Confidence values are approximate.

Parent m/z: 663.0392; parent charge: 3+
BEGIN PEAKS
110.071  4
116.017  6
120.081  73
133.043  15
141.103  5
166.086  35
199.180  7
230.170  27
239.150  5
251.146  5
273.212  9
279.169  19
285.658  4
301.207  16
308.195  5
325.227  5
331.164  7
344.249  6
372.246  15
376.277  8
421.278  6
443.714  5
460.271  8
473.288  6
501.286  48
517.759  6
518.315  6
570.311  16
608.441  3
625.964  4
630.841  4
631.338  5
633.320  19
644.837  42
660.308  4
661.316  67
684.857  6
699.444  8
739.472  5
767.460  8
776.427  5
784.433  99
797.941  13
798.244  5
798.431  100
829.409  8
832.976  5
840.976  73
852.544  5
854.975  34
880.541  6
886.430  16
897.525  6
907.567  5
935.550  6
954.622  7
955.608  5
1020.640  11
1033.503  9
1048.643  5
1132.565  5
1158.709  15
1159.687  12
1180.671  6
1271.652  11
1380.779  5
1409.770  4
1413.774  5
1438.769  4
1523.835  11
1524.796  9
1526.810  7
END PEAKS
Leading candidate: [TMT6plex]-AAEC[Carbamidomethyl]PAGFVRPPLIIF
Reliability: 99%
Modifications: a TMT 6/10/11-plex tag on the N-terminus and carbamidomethylation on C4 | Molecular formula: C91[13C]4H148N21[15N]O22S | Calculated monoisotopic mass: 1986.0964 Da | Share of listed intensity explained: 58% | Bonds covered: 12 of 15 | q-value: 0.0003 | Protein match: Autotaxin (ENPP2, Q13822) | Species: Homo sapiens | Precursor neutral mass: 1986.096 Da | Residues whose order the peaks leave open: P5-A6, P11-L13
Explained peaks:
166.086	y1
279.169	y2
699.444	y6
954.622	y8
1158.709	y10
301.207	b1
372.246	b2
501.286	b3
661.316	b4
829.409	b6
886.430	b7
1033.503	b8
1132.565	b9
644.837	b10^2
798.431	b13^2
854.975	b14^2
1271.652	b10-NH3
684.857	b11-NH3^2
273.212	a1
344.249	a2
473.288	a3
633.320	a4
308.195	internal-PPL
120.081	Imm-F
133.043	Imm-C(cam)
230.170	cleaved tag

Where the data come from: Taxon: Homo sapiens. The study characterizes the vitreous proteome and phosphoproteome of patients with idiopathic epiretinal membrane, compared with patients with idiopathic macular hole as controls, to find fibrosis-related biomarkers and therapeutic targets. Samples were TMT-labelled and pooled, with parallel reaction monitoring used for verification. Experimental condition: material: vitreous humor. Proteins were cut into peptides with trypsin. Instrument used: Orbitrap Exploris 480. Fragmentation used: HCD.